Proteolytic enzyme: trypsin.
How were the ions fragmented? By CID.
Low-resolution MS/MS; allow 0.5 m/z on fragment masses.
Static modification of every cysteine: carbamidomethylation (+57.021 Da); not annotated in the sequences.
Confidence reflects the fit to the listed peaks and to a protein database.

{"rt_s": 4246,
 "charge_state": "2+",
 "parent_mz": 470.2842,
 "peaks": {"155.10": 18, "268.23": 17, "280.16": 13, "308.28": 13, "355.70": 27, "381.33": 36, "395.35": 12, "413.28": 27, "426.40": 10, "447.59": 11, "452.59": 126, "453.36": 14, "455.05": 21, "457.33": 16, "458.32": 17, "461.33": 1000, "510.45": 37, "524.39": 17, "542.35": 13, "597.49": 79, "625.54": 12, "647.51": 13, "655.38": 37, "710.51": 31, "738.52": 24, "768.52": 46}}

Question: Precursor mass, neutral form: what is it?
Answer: The m/z less the proton mass (1.00728), all multiplied by 2, is 938.554 Da.

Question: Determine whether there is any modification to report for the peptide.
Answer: Yes. The peptide carries the following: a heavy SILAC label on K8.

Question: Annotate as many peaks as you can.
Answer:
ion	m/z
y2 +LK(+8)	268.23
y3 +I	381.33
y4 +E	510.45
y5 +S	597.49
y6 +L	710.51
y6(2+)	355.70
b4-NH3	413.28
b6-NH3	655.38
b7-NH3	768.52
prec-H2O(2+)	461.33

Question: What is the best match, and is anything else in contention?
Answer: QTLSEILK(+8) (prob. 99%)

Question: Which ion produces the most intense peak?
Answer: That's prec-H2O(2+) at m/z 461.33, in other words the whole peptide after loss of water.